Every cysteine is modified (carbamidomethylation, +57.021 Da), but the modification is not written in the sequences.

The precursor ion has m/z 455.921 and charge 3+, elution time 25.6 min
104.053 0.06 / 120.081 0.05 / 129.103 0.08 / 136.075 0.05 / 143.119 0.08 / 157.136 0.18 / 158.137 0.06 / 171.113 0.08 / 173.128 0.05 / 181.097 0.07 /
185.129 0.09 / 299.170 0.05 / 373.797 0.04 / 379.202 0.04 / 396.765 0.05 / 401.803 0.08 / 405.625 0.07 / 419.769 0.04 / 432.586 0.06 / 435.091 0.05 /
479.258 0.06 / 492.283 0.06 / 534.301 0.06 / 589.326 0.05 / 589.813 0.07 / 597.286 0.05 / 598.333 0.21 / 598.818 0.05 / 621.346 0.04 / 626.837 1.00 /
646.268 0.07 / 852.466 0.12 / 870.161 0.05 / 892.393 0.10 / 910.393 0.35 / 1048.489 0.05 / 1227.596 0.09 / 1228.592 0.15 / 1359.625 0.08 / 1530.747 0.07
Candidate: LGQSKPLYNAFK
Estimated confidence: moderate, 75%
Also possible: LGQSKPIYNAFK (very low, 15%)
Precursor neutral mass: 1364.741 Da
Fragment annotation (first sequence):
104.053 0.06 none / 120.081 0.05 immonium F / 129.103 0.08 y1-H2O / 136.075 0.05 immonium Y / 143.119 0.08 a2 / 157.136 0.18 none / 158.137 0.06 none / 171.113 0.08 b2 / 173.128 0.05 none / 181.097 0.07 none /
185.129 0.09 none / 299.170 0.05 b3 / 373.797 0.04 none / 379.202 0.04 none / 396.765 0.05 none / 401.803 0.08 none / 405.625 0.07 none / 419.769 0.04 none / 432.586 0.06 none / 435.091 0.05 none /
479.258 0.06 y4 / 492.283 0.06 none / 534.301 0.06 y9++ / 589.326 0.05 y10-H2O++ / 589.813 0.07 y10-NH3++ / 597.286 0.05 none / 598.333 0.21 y10++ / 598.818 0.05 none / 621.346 0.04 none / 626.837 1.00 y11++ /
646.268 0.07 none / 852.466 0.12 y7 / 870.161 0.05 none / 892.393 0.10 none / 910.393 0.35 none / 1048.489 0.05 none / 1227.596 0.09 none / 1228.592 0.15 none / 1359.625 0.08 none / 1530.747 0.07 none

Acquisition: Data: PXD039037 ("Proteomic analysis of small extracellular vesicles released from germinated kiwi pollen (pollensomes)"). The sample was obtained from Actinidia chinensis. Sample conditions: material: extracellular vesicles from pollen; treatment: germinated pollen; medium: germination medium (10% sucrose, boric acid, calcium nitrate). Proteolytic enzyme: trypsin. The experiment used TripleTOF 6600 as its mass spectrometer.